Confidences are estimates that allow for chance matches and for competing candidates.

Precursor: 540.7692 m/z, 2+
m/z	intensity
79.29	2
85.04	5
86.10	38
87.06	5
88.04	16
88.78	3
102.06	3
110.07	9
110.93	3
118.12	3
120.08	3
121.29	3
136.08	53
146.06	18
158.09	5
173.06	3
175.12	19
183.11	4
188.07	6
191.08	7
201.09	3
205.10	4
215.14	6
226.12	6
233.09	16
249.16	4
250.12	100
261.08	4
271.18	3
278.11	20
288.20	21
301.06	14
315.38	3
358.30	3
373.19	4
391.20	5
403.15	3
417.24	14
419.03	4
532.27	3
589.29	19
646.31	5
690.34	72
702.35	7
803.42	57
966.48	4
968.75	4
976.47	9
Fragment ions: 175.12 = y1, 288.20 = y2, 417.24 = y3, 532.27 = y4, 589.29 = y5, 690.34 = y6, 803.42 = y7, 966.48 = y8, 278.11 = b2, 391.20 = b3, 158.09 = y1-NH3, 271.18 = y2-NH3, 261.08 = b2-NH3, 373.19 = b3-H2O, 87.06 = a1, 250.12 = a2, 173.06 = internal GD, 215.14 = internal IT, 86.10 = immonium L/I, 88.04 = immonium D, 102.06 = immonium E, 136.08 = immonium Y
Suggested sequence: NYITGDELR - almost certain, 99%
Modified residues: none
Formula: C46H73N13O17
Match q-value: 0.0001
Species: Rattus norvegicus
Residues the ladder does not order: none

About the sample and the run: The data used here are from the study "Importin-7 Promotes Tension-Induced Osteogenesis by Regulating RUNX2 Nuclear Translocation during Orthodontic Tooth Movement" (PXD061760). The sample was obtained from Rattus norvegicus. Digestion was done with trypsin. Instrument used: Q Exactive. Fragments with a clear isotope pattern were recalculated as singly charged ions.